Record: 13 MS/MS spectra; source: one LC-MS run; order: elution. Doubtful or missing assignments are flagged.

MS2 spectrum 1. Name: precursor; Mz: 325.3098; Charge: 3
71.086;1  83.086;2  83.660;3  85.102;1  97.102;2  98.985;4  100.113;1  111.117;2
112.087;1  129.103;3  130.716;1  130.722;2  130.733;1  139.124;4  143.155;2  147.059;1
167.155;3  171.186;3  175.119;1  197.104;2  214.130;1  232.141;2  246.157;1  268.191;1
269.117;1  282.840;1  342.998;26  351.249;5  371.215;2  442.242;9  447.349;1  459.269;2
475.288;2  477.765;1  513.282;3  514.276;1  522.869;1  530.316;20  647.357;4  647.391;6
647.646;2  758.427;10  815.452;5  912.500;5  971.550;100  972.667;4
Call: no reliable match

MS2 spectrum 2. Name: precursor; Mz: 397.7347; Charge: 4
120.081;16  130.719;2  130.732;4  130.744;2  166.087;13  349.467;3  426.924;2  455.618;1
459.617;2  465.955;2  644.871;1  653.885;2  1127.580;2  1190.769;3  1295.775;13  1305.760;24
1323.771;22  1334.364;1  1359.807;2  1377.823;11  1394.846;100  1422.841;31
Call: unassigned

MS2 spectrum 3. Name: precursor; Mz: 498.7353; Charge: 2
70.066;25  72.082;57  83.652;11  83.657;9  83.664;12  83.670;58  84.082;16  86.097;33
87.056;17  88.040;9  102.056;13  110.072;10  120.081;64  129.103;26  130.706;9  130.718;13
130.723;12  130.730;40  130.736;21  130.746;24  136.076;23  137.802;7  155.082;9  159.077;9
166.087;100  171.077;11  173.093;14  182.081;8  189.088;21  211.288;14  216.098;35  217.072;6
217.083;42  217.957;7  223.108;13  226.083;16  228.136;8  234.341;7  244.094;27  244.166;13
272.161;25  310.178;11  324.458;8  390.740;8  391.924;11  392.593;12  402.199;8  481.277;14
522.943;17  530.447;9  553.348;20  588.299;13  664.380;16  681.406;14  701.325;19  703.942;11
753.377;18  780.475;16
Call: no peptide assigned

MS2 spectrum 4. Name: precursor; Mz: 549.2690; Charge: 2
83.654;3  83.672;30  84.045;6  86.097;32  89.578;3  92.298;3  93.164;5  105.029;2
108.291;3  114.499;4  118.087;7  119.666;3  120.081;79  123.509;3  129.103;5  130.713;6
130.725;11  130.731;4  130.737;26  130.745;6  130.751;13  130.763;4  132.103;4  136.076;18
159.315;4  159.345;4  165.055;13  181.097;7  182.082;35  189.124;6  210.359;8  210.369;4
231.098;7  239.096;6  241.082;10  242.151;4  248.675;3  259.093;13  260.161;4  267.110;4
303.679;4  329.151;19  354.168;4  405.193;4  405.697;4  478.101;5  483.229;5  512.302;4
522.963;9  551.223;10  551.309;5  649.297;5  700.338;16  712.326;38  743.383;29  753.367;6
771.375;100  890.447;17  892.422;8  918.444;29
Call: no reliable match

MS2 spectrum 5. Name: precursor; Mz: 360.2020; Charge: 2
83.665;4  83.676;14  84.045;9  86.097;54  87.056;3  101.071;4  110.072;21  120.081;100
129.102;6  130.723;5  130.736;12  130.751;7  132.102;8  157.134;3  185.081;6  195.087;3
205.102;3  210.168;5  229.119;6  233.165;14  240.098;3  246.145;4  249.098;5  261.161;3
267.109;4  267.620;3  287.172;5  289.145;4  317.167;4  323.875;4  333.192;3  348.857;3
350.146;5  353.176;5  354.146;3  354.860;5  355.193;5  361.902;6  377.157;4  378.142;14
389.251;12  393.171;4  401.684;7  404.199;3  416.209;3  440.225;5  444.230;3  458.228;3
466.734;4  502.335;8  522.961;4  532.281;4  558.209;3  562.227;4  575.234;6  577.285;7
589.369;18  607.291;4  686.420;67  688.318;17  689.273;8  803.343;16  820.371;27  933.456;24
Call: no reliable match

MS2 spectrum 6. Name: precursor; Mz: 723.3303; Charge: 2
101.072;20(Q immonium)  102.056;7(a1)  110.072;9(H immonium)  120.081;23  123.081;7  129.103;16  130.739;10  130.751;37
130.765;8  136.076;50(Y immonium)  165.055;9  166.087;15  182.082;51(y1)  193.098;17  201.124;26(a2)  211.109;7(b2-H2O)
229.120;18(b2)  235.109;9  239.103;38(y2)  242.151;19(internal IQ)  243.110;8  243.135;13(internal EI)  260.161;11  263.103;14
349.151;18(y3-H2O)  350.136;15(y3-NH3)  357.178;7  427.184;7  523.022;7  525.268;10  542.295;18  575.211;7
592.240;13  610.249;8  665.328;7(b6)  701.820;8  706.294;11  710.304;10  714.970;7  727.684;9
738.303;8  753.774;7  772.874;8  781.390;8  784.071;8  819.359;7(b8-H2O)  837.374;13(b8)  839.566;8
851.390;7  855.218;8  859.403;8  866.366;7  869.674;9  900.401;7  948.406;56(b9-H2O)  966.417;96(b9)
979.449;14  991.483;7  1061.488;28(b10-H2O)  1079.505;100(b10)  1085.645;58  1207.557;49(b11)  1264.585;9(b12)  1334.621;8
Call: EVIGEHGDEIQGY
How sure: secure
Mass error: -0.7 ppm | Explained intensity: 57% | Bond coverage: 7 of 12 | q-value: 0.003

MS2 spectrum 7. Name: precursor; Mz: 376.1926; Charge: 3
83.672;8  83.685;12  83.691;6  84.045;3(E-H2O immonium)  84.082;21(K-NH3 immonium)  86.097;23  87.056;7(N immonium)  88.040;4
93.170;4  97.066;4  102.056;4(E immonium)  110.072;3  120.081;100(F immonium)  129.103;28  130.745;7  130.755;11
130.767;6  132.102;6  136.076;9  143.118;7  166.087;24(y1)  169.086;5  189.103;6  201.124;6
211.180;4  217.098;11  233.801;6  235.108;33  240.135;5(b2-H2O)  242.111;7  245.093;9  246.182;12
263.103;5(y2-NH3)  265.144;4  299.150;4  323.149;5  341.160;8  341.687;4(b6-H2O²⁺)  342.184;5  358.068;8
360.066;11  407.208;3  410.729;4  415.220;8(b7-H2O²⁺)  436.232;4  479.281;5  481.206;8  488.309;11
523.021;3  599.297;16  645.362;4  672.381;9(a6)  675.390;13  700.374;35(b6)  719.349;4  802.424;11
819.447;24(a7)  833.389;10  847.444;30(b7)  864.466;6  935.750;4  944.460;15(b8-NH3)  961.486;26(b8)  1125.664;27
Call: KEQRGTFNF
How sure: favoured

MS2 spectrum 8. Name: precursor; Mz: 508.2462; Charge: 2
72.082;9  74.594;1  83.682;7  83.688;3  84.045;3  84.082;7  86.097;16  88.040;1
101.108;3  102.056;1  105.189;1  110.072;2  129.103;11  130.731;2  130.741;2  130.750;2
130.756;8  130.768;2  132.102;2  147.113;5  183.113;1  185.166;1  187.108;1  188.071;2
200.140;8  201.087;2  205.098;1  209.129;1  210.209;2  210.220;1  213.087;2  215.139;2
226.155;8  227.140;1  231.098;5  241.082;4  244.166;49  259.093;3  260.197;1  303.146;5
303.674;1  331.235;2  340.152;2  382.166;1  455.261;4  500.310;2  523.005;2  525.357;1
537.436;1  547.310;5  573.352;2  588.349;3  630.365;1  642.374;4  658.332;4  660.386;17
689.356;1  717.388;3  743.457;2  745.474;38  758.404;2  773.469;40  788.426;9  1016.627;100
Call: no peptide assigned

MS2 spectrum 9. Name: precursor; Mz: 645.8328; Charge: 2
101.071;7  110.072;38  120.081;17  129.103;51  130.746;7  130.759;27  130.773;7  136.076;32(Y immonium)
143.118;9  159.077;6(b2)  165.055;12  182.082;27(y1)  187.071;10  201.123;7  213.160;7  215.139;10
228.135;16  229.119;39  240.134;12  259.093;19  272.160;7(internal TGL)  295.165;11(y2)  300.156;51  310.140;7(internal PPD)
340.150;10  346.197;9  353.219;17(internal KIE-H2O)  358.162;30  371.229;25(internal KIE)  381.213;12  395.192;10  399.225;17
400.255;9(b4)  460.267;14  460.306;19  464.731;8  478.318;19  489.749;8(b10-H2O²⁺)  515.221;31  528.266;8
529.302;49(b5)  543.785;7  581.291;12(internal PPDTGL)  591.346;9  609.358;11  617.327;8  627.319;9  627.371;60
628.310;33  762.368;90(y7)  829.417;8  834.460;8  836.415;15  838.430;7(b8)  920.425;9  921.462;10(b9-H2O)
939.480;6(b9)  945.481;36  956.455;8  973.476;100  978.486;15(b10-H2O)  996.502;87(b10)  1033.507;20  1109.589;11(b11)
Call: SAKIEPPDTGLY
How sure: secure
Mass error: +0.6 ppm | Explained intensity: 33% | Bond coverage: 7 of 11 | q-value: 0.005

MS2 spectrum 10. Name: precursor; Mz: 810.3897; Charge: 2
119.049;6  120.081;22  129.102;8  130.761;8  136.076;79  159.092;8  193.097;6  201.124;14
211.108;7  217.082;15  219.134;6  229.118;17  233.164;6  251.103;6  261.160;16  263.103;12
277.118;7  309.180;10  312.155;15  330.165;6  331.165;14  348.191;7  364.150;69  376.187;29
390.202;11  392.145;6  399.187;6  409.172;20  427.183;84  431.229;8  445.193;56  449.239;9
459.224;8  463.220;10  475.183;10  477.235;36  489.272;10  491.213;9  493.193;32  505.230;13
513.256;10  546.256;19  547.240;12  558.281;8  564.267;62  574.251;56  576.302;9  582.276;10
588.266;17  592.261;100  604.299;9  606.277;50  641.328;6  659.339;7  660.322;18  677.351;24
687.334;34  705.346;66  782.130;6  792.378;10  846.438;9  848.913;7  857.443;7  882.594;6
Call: no confident match

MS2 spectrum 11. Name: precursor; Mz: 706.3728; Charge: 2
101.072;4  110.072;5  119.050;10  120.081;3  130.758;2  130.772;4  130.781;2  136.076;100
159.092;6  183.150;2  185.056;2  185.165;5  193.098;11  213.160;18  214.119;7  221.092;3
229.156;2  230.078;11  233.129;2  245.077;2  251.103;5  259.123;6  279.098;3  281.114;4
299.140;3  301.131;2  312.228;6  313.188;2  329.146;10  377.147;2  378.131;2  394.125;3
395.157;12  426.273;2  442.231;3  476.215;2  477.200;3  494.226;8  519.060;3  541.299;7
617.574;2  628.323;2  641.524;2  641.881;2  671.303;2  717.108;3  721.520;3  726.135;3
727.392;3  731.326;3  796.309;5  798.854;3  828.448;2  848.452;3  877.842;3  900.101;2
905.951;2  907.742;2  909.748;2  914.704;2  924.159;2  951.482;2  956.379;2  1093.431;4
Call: no confident match

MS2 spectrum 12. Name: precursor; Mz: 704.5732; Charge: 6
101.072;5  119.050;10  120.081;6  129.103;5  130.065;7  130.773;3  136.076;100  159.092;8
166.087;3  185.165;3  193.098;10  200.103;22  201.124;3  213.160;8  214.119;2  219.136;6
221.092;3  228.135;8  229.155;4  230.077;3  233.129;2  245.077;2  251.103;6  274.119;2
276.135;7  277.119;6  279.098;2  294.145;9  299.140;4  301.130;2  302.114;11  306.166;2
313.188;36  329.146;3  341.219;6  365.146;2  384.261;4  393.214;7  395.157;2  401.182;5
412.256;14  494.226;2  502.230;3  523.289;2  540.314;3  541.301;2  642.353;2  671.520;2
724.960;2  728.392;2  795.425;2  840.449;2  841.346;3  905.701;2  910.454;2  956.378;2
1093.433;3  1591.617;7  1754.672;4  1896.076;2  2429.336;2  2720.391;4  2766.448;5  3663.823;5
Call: no reliable match

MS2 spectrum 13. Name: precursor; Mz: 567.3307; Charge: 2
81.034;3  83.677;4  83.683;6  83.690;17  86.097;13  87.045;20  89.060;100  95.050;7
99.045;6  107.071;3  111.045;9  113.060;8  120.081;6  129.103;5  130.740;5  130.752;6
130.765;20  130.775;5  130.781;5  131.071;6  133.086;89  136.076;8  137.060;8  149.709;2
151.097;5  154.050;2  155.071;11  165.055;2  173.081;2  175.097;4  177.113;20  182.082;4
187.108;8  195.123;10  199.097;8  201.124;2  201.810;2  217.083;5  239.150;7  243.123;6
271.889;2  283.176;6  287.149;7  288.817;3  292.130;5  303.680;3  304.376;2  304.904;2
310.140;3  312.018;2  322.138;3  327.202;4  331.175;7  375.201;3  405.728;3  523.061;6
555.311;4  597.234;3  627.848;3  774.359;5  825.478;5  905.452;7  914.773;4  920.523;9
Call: unknown

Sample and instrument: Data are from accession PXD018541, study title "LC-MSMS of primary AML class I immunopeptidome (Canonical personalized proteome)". The sample derives from Homo sapiens. About 98 million thawed leukemic blasts were snap-frozen. MHC class I peptides were immunopurified and analysed by label-free LC-MS/MS on a Q Exactive HF, mostly in two technical replicates per sample. Measurement was carried out with no protease digestion. Data were collected on Q Exactive HF.